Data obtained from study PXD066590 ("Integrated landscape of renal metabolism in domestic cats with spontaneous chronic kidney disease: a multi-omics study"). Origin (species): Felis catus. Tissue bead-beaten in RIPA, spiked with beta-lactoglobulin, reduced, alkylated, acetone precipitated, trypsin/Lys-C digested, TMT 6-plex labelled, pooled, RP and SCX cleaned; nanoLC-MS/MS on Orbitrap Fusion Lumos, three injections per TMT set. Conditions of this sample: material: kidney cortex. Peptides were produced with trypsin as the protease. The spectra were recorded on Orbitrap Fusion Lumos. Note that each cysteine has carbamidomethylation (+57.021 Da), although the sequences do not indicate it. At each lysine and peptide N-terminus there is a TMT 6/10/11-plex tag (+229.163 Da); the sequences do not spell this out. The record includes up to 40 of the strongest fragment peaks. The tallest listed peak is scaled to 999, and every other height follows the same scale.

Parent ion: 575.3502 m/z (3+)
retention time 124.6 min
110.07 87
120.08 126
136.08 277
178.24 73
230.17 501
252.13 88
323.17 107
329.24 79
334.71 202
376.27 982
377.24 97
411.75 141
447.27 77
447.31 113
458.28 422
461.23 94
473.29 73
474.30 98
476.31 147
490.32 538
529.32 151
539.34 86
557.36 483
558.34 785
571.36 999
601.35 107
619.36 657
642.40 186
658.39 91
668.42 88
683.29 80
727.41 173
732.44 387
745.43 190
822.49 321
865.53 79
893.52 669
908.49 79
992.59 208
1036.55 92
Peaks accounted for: {"b3": 571.36, "y1": 376.27, "b7": 893.52, "y3": 619.36, "y2": 490.32, "intact tag": 230.17, "b2": 458.28, "y4": 732.44, "b6": 822.49, "b8": 992.59, "int PPGA": 323.17, "y3-H2O": 601.35, "int PPG": 252.13, "b4": 668.42, "a7": 865.53, "y2-NH3": 473.29}
Proposed peptide: IDIPPGAVLENK (99%)
Modifications: only the fixed ones; Elemental formula: C73[13C]8H136N16[15N]2O22; Calculated mass: 1723.0286 Da; Precursor mass error: +0.1 ppm; Matched intensity: 61%; Bond coverage: 9 of 11; Protein match: UTP--glucose-1-phosphate uridylyltransferase (UGP2, A0ABI7VS35); Location: 486-497; Organism: Felis catus; Neutral mass: 1723.029 Da; Order taken from the database: I1-D2, P5-G6